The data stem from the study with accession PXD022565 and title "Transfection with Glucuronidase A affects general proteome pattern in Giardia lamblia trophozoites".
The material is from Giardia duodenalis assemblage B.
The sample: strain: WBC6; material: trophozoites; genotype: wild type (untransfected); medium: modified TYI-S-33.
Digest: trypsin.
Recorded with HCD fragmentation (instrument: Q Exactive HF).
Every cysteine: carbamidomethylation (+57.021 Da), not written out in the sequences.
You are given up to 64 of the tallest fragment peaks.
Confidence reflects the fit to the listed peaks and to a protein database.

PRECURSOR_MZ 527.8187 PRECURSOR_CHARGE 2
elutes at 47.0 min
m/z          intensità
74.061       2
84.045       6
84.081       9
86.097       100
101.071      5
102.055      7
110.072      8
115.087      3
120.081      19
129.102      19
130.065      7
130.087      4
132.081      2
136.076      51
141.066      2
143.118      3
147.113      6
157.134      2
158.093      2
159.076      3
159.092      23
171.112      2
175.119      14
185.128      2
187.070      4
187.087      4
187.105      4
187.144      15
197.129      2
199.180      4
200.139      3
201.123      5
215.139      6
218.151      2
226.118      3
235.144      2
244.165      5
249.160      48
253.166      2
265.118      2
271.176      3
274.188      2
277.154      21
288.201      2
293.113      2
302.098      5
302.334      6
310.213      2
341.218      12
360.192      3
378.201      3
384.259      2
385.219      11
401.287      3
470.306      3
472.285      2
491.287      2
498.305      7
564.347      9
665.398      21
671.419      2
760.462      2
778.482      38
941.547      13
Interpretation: IYLTYLLR
Reliability: very strong
Modifications: none; Backbone bonds with an ion: 7 of 7; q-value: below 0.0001; Stretches of unproven order: none
Marked peaks: 74.06 immonium T; 86.10 immonium L/I; 136.08 immonium Y; 158.09 y1-NH3; 175.12 y1; 187.14 internal LT-CO; 197.13 internal LT-H2O; 215.14 internal LT; 249.16 a2; 265.12 internal TY; 271.18 y2-NH3; 277.15 b2; 288.20 y2; 360.19 internal YLT-H2O; 378.20 internal YLT; 384.26 y3-NH3; 401.29 y3; 491.29 b4; 564.35 y4; 665.40 y5; 778.48 y6; 941.55 y7